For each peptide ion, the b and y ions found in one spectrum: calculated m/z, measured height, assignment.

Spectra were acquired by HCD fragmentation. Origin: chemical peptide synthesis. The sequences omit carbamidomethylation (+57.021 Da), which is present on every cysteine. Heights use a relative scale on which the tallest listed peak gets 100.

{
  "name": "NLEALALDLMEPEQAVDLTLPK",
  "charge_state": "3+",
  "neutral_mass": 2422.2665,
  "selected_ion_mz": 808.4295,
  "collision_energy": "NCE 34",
  "MZ": [147.113,228.134,244.166,357.177,357.250,428.214,458.297,541.298,571.381,605.838,612.335,686.408,725.419,785.477,792.421,840.446,856.514,953.530,984.572,1084.571,1113.615,1210.668,1339.710,1470.751,1698.862],
  "ab": [14,50,100,33,19,44,14,26,22,29,35,31,13,26,1,39,34,13,24,3,13,82,13,6,1],
  "ion": ["y1","b2","y2","b3","y3","b4","y4","b5","y5","y11^2","b6","y6","b7","y7","y14^2","b8","y8","b9","y9","b10","y10","y11","y12","y13","y15"]
}

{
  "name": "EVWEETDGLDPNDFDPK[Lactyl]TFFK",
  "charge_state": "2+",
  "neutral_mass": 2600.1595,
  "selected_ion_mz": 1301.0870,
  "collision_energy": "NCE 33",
  "MZ": [147.113,229.118,294.181,415.198,441.250,542.297,544.240,673.283,742.413,774.330,839.466,946.379,954.493,1059.463,1101.562,1216.589,1427.684,1542.711,1712.817],
  "ab": [7,10,12,11,12,16,11,5,3,2,100,6,9,2,8,4,27,9,2],
  "ion": ["y1","b2","y2","b3","y3","y4","b4","b5","y5","b6","y6","b8","y7","b9","y8","y9","y11","y12","y14"]
}

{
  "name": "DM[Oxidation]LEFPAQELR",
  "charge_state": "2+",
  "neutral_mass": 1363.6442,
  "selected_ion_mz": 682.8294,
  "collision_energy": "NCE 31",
  "MZ": [175.119,263.070,288.203,357.201,376.154,430.735,495.256,505.196,616.341,652.265,713.394,749.317,860.462,948.413,989.505,1077.456,1102.589],
  "ab": [100,96,37,20,25,5,5,17,9,9,93,1,56,13,47,14,25],
  "ion": ["y1","b2","y2","y6^2","b3","y7^2","y8^2","b4","y5","b5","y6","b6","y7","b8","y8","b9","y9"]
}

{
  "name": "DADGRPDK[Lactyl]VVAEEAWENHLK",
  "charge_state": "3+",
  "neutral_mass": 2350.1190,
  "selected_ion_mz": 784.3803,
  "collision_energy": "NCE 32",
  "MZ": [147.113,187.071,260.197,302.098,413.714,464.212,511.299,513.746,513.754,515.221,563.280,598.799,612.274,613.794,640.341,663.320,663.328,727.301,727.842,763.360,826.421,856.400,897.458,920.921,927.417,977.943,997.010,1025.521,1026.485,1125.553,1155.543,1196.591,1226.580,1325.633,1325.648,1454.676,1525.713,1739.860],
  "ab": [17,6,3,5,1,14,7,15,15,4,16,3,1,9,8,3,3,7,2,1,15,2,44,2,17,3,1,8,100,11,13,5,20,12,12,2,3,1],
  "ion": ["y1","b2","y2","b3","y6^2","b8^2","y4","b9^2","y8^2","b5","b10^2","b11^2","b6","y10^2","y5","b12^2","y11^2","b7","b13^2","b14^2","y6","b15^2","y7","b16^2","b8","b17^2","y16^2","y17^2","b9","b10","y9","b11","y10","b12","y11","b13","b14","y14"]
}

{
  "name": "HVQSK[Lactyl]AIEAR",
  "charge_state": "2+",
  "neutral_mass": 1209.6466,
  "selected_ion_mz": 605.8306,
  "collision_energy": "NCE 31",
  "MZ": [175.119,237.135,246.156,326.674,362.193,365.193,375.199,418.735,423.738,452.225,483.256,487.767,488.283,537.301,559.320,652.341,723.378,759.436,836.462,846.468,965.505,974.527,1036.542,1073.595],
  "ab": [12,85,33,1,2,6,6,1,1,1,1,1,5,2,8,3,5,7,4,30,6,100,1,26],
  "ion": ["y1","b2","y2","b5^2","b6^2","b3","y3","b7^2","y7^2","b4","b8^2","y8^2","y4","y9^2","y5","b5","b6","y6","b7","y7","b8","y8","b9","y9"]
}

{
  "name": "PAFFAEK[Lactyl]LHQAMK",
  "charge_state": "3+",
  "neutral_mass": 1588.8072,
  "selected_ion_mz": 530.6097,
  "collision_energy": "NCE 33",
  "MZ": [147.113,169.097,278.153,316.166,349.190,463.234,477.249,528.779,564.297,614.308,621.319,637.832,711.366,727.392,746.884,927.508,1056.551,1127.588,1274.656],
  "ab": [70,100,19,33,18,9,19,10,20,70,9,28,16,34,14,19,31,51,11],
  "ion": ["y1","b2","y2","b3","y3","b4","y4","y8^2","y9^2","y5","b10^2","y10^2","y11^2","y6","y12^2","y7","y8","y9","y10"]
}

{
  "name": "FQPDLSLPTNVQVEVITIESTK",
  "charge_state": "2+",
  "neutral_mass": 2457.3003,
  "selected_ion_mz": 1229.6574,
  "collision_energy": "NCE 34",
  "MZ": [147.113,276.134,335.193,464.235,678.367,791.451,890.519,999.515,1019.562,1657.901],
  "ab": [17,76,22,24,39,30,22,100,24,96],
  "ion": ["y1","b2","y3","y4","y6","y7","y8","b9","y9","y15"]
}

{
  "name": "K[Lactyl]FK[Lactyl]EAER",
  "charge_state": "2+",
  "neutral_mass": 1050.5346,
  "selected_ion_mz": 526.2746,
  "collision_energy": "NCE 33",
  "MZ": [175.119,304.162,348.192,352.682,375.199,426.217,504.241,548.308,677.350,704.357,851.426],
  "ab": [24,5,26,4,18,4,36,14,1,100,64],
  "ion": ["y1","y2","b2","y5^2","y3","y6^2","y4","b3","b4","y5","y6"]
}

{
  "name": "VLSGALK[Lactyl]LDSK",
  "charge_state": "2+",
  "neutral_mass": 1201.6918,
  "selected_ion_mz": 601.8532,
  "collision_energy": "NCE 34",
  "MZ": [147.113,213.160,234.145,300.192,349.172,462.256,662.372,775.456,846.493,903.515,990.547,1103.631],
  "ab": [19,30,15,5,7,21,24,17,6,25,100,7],
  "ion": ["y1","b2","y2","b3","y3","y4","y5","y6","y7","y8","y9","y10"]
}

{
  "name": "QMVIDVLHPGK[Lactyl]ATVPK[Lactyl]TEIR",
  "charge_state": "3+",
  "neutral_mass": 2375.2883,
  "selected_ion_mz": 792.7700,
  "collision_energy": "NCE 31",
  "MZ": [175.119,209.126,260.106,288.203,359.175,408.235,457.769,508.293,518.293,545.789,587.286,681.366,718.409,720.906,781.424,789.436,799.438,815.462,845.978,895.512,914.531,936.497,953.026,1009.568,1015.578,1059.102,1086.615,1090.571,1101.596,1124.622,1286.731,1343.753,1440.806,1577.865],
  "ab": [24,2,34,24,29,16,3,1,9,3,3,6,4,23,10,13,2,100,4,8,7,4,35,42,8,23,12,3,1,7,4,2,55,2],
  "ion": ["y1","y3^2","b2","y2","b3","y6^2","y7^2","y8^2","y4","b10^2","b5","b12^2","y5","y12^2","b14^2","y13^2","b7","y6","y14^2","y15^2","y7","b8","y16^2","y17^2","y8","y18^2","y9","b10","b19^2","y19^2","y10","y11","y12","y13"]
}

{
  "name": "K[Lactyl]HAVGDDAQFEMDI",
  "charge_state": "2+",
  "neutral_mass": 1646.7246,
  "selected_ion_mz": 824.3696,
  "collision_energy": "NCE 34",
  "MZ": [132.102,247.129,338.182,378.169,398.185,409.219,433.704,497.733,508.288,565.309,571.267,680.336,795.363,866.400,994.459,1141.527,1270.570,1516.637],
  "ab": [6,32,67,10,14,35,21,19,29,8,7,16,44,43,100,23,27,8],
  "ion": ["y1","y2","b2","y3","b7^2","b3","b8^2","b9^2","b4","b5","b10^2","b6","b7","b8","b9","b10","b11","b13"]
}

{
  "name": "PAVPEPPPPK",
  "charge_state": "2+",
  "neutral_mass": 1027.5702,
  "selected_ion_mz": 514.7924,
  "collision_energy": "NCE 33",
  "MZ": [147.113,169.097,244.166,268.166,365.218,430.747,466.266,664.366,785.419,860.488,931.525],
  "ab": [20,61,2,2,3,58,3,100,2,88,17],
  "ion": ["y1","b2","y2","b3","b4","y8^2","y9^2","y6","b8","y8","y9"]
}

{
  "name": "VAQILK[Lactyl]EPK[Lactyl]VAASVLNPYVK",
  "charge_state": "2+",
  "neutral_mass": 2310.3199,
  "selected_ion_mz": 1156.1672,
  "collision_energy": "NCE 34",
  "MZ": [147.113,171.113,246.181,299.171,409.245,412.255,506.297,525.340,620.340,725.456,733.424,832.493,854.498,919.525,990.562,1061.599,1160.667,1457.836,1586.879,1786.995],
  "ab": [7,16,11,100,8,36,59,16,27,9,19,3,7,12,11,14,10,42,12,6],
  "ion": ["y1","b2","y2","b3","y3","b4","y4","b5","y5","b6","y6","y7","b7","y8","y9","y10","y11","y13","y14","y15"]
}